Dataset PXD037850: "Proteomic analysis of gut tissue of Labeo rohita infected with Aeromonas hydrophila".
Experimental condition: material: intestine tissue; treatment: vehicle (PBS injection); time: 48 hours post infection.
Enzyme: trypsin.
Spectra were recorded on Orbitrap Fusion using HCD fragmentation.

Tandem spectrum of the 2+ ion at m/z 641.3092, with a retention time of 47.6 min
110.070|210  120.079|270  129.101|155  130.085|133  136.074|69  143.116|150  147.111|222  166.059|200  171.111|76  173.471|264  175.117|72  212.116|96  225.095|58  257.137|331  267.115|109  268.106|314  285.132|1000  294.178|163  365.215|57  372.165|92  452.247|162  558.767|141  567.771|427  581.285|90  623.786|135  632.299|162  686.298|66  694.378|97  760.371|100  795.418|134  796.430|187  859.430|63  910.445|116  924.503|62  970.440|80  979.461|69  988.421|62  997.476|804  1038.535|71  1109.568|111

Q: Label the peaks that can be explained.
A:
- 110.070: immonium H
- 120.079: immonium F
- 129.101: y1-18
- 130.085: y1-17
- 147.111: y1
- 225.095: int(HS)
- 257.137: a2
- 285.132: b2
- 294.178: y2
- 365.215: y3
- 372.165: b3
- 452.247: y4
- 558.767: y10-18^2
- 567.771: y10^2
- 581.285: y5
- 632.299: parent-18^2
- 694.378: y6
- 795.418: y7
- 910.445: y8
- 979.461: y9-18
- 988.421: b9
- 997.476: y9

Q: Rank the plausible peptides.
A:
1. FHSDTIESAFK [0.99]

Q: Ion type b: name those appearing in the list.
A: b2, b3 and b9.